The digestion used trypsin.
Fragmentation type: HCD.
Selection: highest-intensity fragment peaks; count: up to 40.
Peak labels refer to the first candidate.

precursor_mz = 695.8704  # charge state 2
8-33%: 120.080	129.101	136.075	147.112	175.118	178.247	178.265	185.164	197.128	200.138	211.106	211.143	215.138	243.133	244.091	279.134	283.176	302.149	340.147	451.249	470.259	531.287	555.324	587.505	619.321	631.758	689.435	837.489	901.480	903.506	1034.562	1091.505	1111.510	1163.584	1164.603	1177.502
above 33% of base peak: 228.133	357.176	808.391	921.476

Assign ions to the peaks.
y1: 175.118
y4: 531.287
y6: 808.391
y7: 921.476
y8: 1034.562
b2: 228.133
b3: 357.176
b4: 470.259
b2-NH3: 211.106
b3-NH3: 340.147
a2: 200.138
int EI-CO: 215.138
int EI: 243.133
int NE: 244.091
imm. Y: 136.075

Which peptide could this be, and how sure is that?
LNEILNYLQDR, secure, 99%

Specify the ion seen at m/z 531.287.
The peak at m/z 531.287 is y4: the last 4 residues (LQDR), charge 1+.

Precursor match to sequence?
The calculated value is m/z 695.8699, and the resulting error is +0.7 ppm.

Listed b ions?
b2, b3 and b4.

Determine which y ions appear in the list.
y1, y4, y6, y7 and y8.